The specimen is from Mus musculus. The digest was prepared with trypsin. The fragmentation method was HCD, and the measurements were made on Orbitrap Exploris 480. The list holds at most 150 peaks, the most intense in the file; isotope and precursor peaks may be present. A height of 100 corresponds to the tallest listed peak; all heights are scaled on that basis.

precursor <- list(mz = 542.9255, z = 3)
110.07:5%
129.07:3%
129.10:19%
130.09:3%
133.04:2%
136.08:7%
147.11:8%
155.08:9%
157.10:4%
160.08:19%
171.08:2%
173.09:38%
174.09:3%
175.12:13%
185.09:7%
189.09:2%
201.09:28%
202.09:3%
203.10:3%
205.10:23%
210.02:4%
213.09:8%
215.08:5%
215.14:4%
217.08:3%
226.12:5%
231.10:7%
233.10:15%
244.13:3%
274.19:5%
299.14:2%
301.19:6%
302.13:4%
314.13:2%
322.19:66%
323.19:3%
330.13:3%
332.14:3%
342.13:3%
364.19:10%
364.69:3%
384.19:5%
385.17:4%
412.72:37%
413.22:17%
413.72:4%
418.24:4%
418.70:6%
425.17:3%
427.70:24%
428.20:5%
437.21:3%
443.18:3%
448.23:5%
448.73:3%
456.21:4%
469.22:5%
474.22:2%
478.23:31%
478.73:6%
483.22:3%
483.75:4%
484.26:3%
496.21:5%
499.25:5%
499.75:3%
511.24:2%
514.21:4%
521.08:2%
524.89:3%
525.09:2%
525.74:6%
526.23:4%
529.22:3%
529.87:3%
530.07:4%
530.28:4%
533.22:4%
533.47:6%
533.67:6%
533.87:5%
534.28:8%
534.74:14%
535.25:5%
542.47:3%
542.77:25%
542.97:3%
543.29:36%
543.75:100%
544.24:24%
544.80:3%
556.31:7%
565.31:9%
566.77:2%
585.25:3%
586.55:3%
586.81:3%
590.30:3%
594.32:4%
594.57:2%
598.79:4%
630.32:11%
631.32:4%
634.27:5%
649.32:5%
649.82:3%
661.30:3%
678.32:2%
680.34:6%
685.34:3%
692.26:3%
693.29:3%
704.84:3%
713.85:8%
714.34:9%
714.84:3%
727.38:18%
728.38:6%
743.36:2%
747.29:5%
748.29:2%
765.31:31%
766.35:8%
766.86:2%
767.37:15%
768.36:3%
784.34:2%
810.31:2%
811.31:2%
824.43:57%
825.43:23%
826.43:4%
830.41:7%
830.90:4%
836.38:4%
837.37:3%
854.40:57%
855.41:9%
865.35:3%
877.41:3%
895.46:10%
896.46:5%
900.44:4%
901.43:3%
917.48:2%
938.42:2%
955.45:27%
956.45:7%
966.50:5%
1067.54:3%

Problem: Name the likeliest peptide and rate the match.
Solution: AEETETAAPPPDKDR, probability 99%

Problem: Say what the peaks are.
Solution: y1 at 175.12 | y3 at 418.24 | y5 at 630.32 | y6 at 727.38 | y6++ at 364.19 | y7 at 824.43 | y7++ at 412.72 | y8 at 895.46 | y8++ at 448.23 | y9 at 966.50 | y9++ at 483.75 | y10 at 1067.54 | y10++ at 534.28 | y11++ at 598.79 | y12++ at 649.32 | y13++ at 713.85 | b2 at 201.09 | b3 at 330.13 | y13-H2O++ at 704.84 | a2 at 173.09 | internal TAA-H2O at 226.12 | internal TAA at 244.13 | internal TET-H2O at 314.13 | internal TET at 332.14 | internal PDKD at 456.21 | a2 isotope at 174.09 | b2 isotope at 202.09 | y6++ isotope at 364.69 | y7++ isotope at 413.22 | y8++ isotope at 448.73 | y9++ isotope at 484.26 | y12++ isotope at 649.82 | y13++ isotope at 714.34 | y13++ 2nd isotope at 714.84 | y6 isotope at 728.38 | y7 isotope at 825.43 | y7 2nd isotope at 826.43 | y8 isotope at 896.46
Likely also present: SPSQEPSAPGK (2+, m/z 542.77): y1 at 147.11 | b2 at 185.09 | y3 at 301.19 | b5 at 529.22 | y6 at 556.31 | b8 at 784.34 | y9 at 900.44 | b10 at 938.42